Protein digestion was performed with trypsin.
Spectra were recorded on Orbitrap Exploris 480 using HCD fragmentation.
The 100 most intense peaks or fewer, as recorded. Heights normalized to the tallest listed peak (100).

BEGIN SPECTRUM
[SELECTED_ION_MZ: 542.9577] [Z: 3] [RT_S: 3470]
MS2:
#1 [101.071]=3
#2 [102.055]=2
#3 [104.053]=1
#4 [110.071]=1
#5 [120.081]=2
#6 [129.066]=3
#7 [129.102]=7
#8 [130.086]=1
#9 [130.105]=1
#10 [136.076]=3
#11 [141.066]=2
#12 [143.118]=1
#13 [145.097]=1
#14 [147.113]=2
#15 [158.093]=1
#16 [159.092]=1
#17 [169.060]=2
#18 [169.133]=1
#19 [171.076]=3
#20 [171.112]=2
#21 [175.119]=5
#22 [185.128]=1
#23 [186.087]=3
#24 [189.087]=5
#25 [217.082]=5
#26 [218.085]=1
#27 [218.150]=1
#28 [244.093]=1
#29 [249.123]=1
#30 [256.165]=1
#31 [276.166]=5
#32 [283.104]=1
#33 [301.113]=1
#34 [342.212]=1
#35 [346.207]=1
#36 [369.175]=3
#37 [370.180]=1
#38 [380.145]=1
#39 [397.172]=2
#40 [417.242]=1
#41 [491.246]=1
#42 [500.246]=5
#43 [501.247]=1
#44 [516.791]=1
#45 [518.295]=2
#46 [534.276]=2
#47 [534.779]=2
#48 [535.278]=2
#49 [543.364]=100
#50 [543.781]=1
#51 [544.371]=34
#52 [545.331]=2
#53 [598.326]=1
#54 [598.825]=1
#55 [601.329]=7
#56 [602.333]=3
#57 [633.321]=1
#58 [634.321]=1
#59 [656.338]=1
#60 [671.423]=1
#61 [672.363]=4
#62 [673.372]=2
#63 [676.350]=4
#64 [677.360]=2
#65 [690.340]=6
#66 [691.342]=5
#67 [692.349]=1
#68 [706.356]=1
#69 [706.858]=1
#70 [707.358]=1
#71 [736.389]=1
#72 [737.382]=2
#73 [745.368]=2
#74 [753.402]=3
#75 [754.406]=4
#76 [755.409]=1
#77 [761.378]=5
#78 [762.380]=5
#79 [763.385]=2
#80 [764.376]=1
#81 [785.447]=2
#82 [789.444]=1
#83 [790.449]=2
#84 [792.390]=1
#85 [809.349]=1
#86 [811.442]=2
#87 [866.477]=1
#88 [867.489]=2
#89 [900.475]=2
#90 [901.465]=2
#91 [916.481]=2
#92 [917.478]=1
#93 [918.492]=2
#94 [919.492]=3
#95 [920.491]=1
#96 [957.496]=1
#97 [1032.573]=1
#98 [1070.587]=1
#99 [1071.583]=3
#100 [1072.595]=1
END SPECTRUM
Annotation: 129.102 is y_1-H2O, 130.086 is y_1-NH3, 130.105 is y_1-H2O 13C, 145.097 is y_3++, 147.113 is y_1, 158.093 is a_2, 159.092 is imm. W, 169.060 is b_2-NH3, 186.087 is b_2, 218.150 is y_2, 244.093 is int(AGD), 346.207 is y_4, 417.242 is y_5, 518.295 is y_6, 633.321 is y_7, 634.321 is y_7 13C, 690.340 is y_8, 691.342 is y_8 13C, 692.349 is y_8 13C2, 736.389 is b_7-NH3, 753.402 is b_7, 761.378 is y_9, 762.380 is y_9 13C, 763.385 is y_9 13C2, 866.477 is b_8, 1070.587 is y_12
ID: ANGWKPVIAGDTAGAAK
Posterior probability: 0.99
Modified residues: none; Formula: C72H115N21O22; Theoretical neutral mass: 1625.8526 Da; Mass error: -0.8 ppm; Cleavages seen: 12 of 16; Measured neutral mass: 1625.851 Da